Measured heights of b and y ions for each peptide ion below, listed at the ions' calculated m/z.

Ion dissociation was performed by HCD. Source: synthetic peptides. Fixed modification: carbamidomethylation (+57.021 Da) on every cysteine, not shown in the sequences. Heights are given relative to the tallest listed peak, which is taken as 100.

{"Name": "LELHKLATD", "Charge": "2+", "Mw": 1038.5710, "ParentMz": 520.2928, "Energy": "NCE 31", "mz": [134.045,235.092,243.134,306.130,342.687,356.218,399.229,403.250,419.214,453.774,463.751,493.277,547.309,621.372,684.367,734.456,797.452,805.493,926.494], "y": [10,38,100,5,22,7,94,5,3,25,33,15,37,12,56,11,47,20,12], "label": ["y1+","y2+","b2+","y3+","y6++","b3+","y7++","b7++","y4+","b8++","y8++","b4+","y5+","b5+","y6+","b6+","y7+","b7+","y8+"]}

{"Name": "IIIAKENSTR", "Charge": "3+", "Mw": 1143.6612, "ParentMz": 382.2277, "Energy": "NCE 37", "mz": [175.119,227.175,276.167,363.199,367.693,403.212,459.754,477.242,606.284,734.379,805.416,918.500], "y": [28,12,5,11,26,15,2,51,100,39,54,3], "label": ["y1+","b2+","y2+","y3+","y6++","y7++","y8++","y4+","y5+","y6+","y7+","y8+"]}

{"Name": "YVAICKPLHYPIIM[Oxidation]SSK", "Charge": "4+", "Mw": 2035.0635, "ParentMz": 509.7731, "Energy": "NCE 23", "mz": [147.113,263.139,334.176,396.220,415.886,448.237,468.212,477.267,477.752,485.932,530.611,541.794,568.305,581.296,591.984,623.326,625.007,651.350,694.380,715.397,728.394,791.433,795.413,954.496], "y": [2,15,3,19,4,2,4,1,6,2,3,10,6,6,100,5,25,7,2,2,3,15,5,1], "label": ["y1+","b2+","b3+","y7++","b10+++","b11+++","y4+","y12+++","y8++","b12+++","y13+++","b9++","y14+++","y5+","y15+++","b10++","y16+++","y11++","y6+","y12++","b12++","y7+","y13++","y8+"]}

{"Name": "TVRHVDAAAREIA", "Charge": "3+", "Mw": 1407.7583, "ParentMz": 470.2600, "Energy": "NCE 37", "mz": [201.123,203.139,247.645,297.180,332.182,354.693,357.224,390.212,425.730,461.249,488.283,494.283,526.778,539.299,559.320,593.352,603.821,604.828,630.357,654.363,701.394,708.379,779.416,816.421,850.453,915.489,1052.548], "y": [5,1,24,7,1,79,48,13,7,2,9,100,2,7,36,4,8,20,45,10,62,13,3,50,2,5,2], "label": ["b2+","y2+","b4++","b5++","y3+","b6++","b3+","b7++","b8++","b9++","y4+","b4+","y10++","b10++","y5+","b5+","b11++","y11++","y6+","y12++","y7+","b6+","b7+","y8+","b8+","y9+","y10+"]}

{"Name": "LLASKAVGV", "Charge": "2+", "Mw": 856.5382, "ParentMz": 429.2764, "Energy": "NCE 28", "mz": [118.086,175.108,227.175,274.176,298.213,345.213,372.734,473.308,560.340,584.377,631.377,683.445,740.466,744.461], "y": [4,11,58,1,4,2,5,8,20,2,100,3,2,17], "label": ["y1+","y2+","b2+","y3+","b3+","y4+","y8++","y5+","y6+","b6+","y7+","b7+","b8+","y8+"]}

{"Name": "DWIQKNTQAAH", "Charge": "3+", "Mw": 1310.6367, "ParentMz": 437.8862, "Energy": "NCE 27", "mz": [156.077,227.114,264.132,298.151,302.114,385.201,415.198,426.210,443.725,449.230,505.773,527.257,543.272,598.812,641.300,769.395,785.394,897.454], "y": [94,10,2,15,77,24,7,16,2,29,100,10,2,2,24,30,3,2], "label": ["y1+","y2+","y5++","y3+","b2+","y7++","b3+","y4+","b7++","y8++","y9++","y5+","b9++","y10++","y6+","y7+","b6+","y8+"]}

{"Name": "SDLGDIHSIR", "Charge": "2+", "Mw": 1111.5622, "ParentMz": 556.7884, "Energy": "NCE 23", "mz": [175.119,203.066,316.150,375.235,399.217,455.759,488.199,512.294,513.272,601.283,625.378,738.342,740.405,797.426,910.510], "y": [5,7,10,17,17,100,12,21,12,7,17,10,10,40,10], "label": ["y1+","b2+","b3+","y3+","y7++","y8++","b5+","y4+","y9++","b6+","y5+","b7+","y6+","y7+","y8+"]}

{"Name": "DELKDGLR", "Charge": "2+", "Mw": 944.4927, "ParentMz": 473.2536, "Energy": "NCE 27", "mz": [175.119,245.077,294.677,345.224,351.219,358.161,415.740,460.251,486.256,588.346,601.283,701.430,771.388], "y": [14,86,16,49,100,10,29,94,1,100,14,61,3], "label": ["y1+","b2+","y5++","y3+","y6++","b3+","y7++","y4+","b4+","y5+","b5+","y6+","b7+"]}

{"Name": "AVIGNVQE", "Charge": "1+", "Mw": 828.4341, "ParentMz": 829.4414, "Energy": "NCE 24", "mz": [171.113,276.119,284.197,341.218,375.187,455.261,489.230,546.252,554.330,659.336,682.388], "y": [2,27,4,3,9,39,6,25,100,66,31], "label": ["b2+","y2+","b3+","b4+","y3+","b5+","y4+","y5+","b6+","y6+","b7+"]}

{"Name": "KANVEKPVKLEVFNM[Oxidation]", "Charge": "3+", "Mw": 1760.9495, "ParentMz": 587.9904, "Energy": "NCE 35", "mz": [166.053,200.139,280.096,314.182,384.224,413.251,427.165,433.758,497.806,542.293,554.348,618.869,668.403,670.388,741.938,767.441,781.916,798.959,866.509,994.604,1092.576,1236.731], "y": [100,8,36,6,4,15,4,2,9,18,9,24,31,22,16,1,1,8,7,3,2,1], "label": ["y1+","b2+","y2+","b3+","b7++","b4+","y3+","b8++","b9++","b5+","b10++","b11++","b12++","b6+","b13++","b7+","y13++","b14++","b8+","b9+","y9+","b11+"]}

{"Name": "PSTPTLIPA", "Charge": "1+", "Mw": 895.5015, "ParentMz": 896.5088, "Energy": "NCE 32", "mz": [185.092,187.108,286.140,300.192,383.193,484.240,597.324,611.376,710.408,807.461], "y": [5,16,31,5,5,28,100,5,39,2], "label": ["b2+","y2+","b3+","y3+","b4+","b5+","b6+","y6+","b7+","b8+"]}

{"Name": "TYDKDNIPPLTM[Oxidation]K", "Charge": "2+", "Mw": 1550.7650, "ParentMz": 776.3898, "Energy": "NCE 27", "mz": [147.113,265.118,294.148,380.145,395.196,508.240,586.821,605.333,623.267,644.334,702.385,725.866,737.310,850.394,929.512,947.447,1044.539,1157.584,1172.634,1258.631,1287.661], "y": [3,3,6,5,12,2,9,9,8,15,100,3,9,56,5,6,11,6,2,3,3], "label": ["y1+","b2+","y2+","b3+","y3+","b4+","y10++","y5+","b5+","y11++","y6+","y12++","b6+","b7+","y8+","b8+","y9+","b10+","y10+","b11+","y11+"]}

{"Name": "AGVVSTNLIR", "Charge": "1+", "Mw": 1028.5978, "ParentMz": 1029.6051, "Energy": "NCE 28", "mz": [175.119,228.134,288.203,327.203,401.287,616.378,629.325,703.410,742.409,855.493], "y": [100,12,12,12,13,6,13,8,43,20], "label": ["y1+","b3+","y2+","b4+","y3+","y5+","b7+","y6+","b8+","b9+"]}